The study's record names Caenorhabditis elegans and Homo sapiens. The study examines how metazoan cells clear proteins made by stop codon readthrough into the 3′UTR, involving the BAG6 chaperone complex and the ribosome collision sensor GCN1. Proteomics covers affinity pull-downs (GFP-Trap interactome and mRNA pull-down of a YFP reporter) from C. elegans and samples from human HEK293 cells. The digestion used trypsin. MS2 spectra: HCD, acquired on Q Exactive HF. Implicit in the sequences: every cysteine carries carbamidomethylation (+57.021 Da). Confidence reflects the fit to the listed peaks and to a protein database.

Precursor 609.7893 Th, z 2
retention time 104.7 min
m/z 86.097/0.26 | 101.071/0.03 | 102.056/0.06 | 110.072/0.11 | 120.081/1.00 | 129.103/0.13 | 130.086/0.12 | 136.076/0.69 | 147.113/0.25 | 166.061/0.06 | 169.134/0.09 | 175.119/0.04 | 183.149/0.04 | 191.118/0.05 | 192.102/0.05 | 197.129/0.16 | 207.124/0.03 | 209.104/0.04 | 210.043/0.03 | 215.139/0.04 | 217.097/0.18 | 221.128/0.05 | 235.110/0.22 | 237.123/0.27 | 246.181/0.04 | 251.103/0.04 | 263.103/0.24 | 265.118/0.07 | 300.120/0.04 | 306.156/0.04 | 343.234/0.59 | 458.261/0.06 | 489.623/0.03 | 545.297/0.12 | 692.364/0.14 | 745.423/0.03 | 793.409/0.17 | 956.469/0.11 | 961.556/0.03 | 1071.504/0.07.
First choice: FDYTFSDPVK (confidence 99%)
Molecular formula: C58H79N11O18
Calculated monoisotopic mass: 1217.5605 Da
Precursor error: +2.9 ppm
Matched intensity: 78%
Cleavages seen: 9 of 9
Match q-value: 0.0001
Protein match: CUB-like domain-containing protein (dct-17, O02360)
Protein positions: 383-392
Order not fixed by the main ion series: none
Annotated peaks: 120.081 Imm-F, 129.103 y1-H2O, 130.086 y1-NH3, 136.076 Imm-Y, 147.113 y1, 169.134 internal-PV-CO, 197.129 internal-PV, 235.110 a2, 237.123 internal-YT-CO, 246.181 y2, 263.103 b2, 265.118 internal-YT, 300.120 internal-SDP, 343.234 y3, 458.261 y4, 545.297 y5, 692.364 y6, 793.409 y7, 956.469 y8, 1071.504 y9